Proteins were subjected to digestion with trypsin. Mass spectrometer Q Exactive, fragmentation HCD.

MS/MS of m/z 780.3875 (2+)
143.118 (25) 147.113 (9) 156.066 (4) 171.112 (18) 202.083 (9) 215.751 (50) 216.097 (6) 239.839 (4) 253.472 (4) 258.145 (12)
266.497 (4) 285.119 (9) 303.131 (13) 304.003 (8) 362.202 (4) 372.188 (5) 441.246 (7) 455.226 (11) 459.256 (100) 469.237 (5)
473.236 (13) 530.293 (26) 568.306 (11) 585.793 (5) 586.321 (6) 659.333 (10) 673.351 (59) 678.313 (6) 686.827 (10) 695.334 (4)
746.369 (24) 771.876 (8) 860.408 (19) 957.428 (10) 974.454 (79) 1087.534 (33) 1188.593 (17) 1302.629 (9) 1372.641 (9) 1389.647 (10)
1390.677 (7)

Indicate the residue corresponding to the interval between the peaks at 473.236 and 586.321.
That is a gap of 113.085, so it matches leucine or isoleucine (L/I) (residue mass 113.084).

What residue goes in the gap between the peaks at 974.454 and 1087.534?
The gap equals 113.080 and corresponds to leucine or isoleucine (L/I), which has a residue mass of 113.084.

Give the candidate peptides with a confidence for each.
AVSNTINNSEAPSQK
How sure: 0.99
Other possibilities: -

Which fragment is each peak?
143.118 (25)[a2+] 147.113 (9)[y1+] 156.066 (4)[n/a] 171.112 (18)[b2+] 202.083 (9)[internal-SN] 215.751 (50)[n/a] 216.097 (6)[internal-NT] 239.839 (4)[n/a] 253.472 (4)[n/a] 258.145 (12)[b3+]
266.497 (4)[n/a] 285.119 (9)[internal-SNT-H2O] 303.131 (13)[internal-SNT] 304.003 (8)[n/a] 362.202 (4)[y3+] 372.188 (5)[b4+] 441.246 (7)[y4-H2O+] 455.226 (11)[b5-H2O+] 459.256 (100)[y4+] 469.237 (5)[n/a]
473.236 (13)[b5+] 530.293 (26)[y5+] 568.306 (11)[b6-H2O+] 585.793 (5)[y11-H2O++] 586.321 (6)[b6+] 659.333 (10)[y6+] 673.351 (59)[n/a] 678.313 (6)[n/a] 686.827 (10)[y13-NH3++] 695.334 (4)[y13++]
746.369 (24)[y7+] 771.876 (8)[precursor-NH3++] 860.408 (19)[y8+] 957.428 (10)[y9-NH3+] 974.454 (79)[y9+] 1087.534 (33)[y10+] 1188.593 (17)[y11+] 1302.629 (9)[y12+] 1372.641 (9)[y13-NH3+] 1389.647 (10)[n/a]
1390.677 (7)[n/a]